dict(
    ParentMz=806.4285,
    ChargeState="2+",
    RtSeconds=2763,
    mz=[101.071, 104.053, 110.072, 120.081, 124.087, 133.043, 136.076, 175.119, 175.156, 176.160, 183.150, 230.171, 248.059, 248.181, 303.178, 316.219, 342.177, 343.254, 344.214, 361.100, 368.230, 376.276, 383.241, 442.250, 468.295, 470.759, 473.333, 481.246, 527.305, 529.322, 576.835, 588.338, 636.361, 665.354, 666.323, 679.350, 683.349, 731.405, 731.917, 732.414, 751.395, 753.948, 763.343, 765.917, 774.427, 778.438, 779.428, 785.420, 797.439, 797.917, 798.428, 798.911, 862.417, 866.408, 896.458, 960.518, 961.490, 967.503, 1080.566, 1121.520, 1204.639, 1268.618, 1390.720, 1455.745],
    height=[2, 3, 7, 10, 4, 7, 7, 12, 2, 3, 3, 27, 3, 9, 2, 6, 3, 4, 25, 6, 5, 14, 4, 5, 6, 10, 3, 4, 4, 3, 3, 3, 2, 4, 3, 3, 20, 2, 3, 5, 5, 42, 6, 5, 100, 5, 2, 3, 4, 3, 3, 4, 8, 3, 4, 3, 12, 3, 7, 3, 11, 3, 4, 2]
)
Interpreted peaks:
ion	m/z
y1 +R	175.119
y6	774.427
y10	1268.618
b1 +(+229.16)-N	344.214
b3 +PF	588.338
b4 +Y	751.395
b7 +SLE	1080.566
y3-NH3	368.230
y4-CH4SO	468.295
y8-CH4SO	960.518
y10-CH4SO	1204.639
a1	316.219
precursor-NH3++	797.917
immonium M	104.053
immonium F	120.081
immonium Y	136.076
tag ion	230.171
Matches:
  (+229.16)-NPFYSLEM(+15.99)PIR (confident, 98%)
Molecular formula: C71[13C]4H115N16[15N]O20S
Monoisotopic mass: 1610.8330 Da
Share of listed intensity explained: 47%
Cleavages seen: 6 of 10
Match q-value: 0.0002
From protein: Trafficking protein particle complex subunit 4 (Trappc4, Q69BT7)
Location: 184-194
Order not shown by the fragments: P2-F3, L6-E7, M8-I10

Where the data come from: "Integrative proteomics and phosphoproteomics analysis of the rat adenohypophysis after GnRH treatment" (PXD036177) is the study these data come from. Source organism: Rattus norvegicus. The sample was digested using trypsin. Run on Q Exactive HF, fragmented with HCD.